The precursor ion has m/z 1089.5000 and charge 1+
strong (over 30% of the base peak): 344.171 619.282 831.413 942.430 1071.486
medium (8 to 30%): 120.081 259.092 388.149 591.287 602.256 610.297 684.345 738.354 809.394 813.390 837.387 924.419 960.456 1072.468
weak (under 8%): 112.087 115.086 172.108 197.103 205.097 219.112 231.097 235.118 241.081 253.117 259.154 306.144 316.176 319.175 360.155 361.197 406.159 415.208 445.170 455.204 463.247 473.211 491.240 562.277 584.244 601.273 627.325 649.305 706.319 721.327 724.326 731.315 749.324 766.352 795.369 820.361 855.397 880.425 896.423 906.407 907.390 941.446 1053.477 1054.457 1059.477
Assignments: y2 253.117, y5 627.325, y6 684.345, y7 831.413, y8 960.456, b2 259.092, b3 406.159, b5 619.282, b6 766.352, b7 837.387, b8 924.419, y3-H2O 306.144, y5-NH3 610.297, b4-H2O 445.170, b5-H2O 601.273, b5-NH3 602.256, b6-NH3 749.324, b7-NH3 820.361, b8-H2O 906.407, b8-NH3 907.390, a2 231.097, a5 591.287, a6 738.354, a7 809.394, a8 896.423, precursor-H2O 1071.486, precursor-NH3 1072.468, internal FG 205.097, internal FA 219.112, internal FGR 361.197, imm R-NH3 112.087, imm F 120.081
Sequence: EEFGRFASF
Assignment confidence: high, 99%
Elemental formula: C51H68N12O15 | Calculated monoisotopic mass: 1088.4927 Da | Share of listed intensity explained: 57% | Protein: HLA class II histocompatibility antigen, DR alpha chain (HLA-DRA, P01903) | Stretches of unproven order: none

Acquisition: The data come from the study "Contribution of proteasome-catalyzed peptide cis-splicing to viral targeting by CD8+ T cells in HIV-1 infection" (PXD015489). Sample: Homo sapiens. The study asks whether proteasome-catalyzed peptide cis-splicing generates HLA class I-bound HIV-1 epitopes on infected cells. HLA-I peptides were immunoprecipitated from HIV-1-infected and uninfected human cell lines (C8166 T cells and CD4.221 single HLA allele transfectants) and sequenced de novo by LC-MS/MS to find spliced viral peptides. The sample: strain: C8166; material: T cell line cells; treatment: uninfected; extract: HLA class I-bound peptides (W6/32 immunoprecipitation). The workflow contained no protease digestion step. For these measurements the instrument was Orbitrap Fusion Lumos.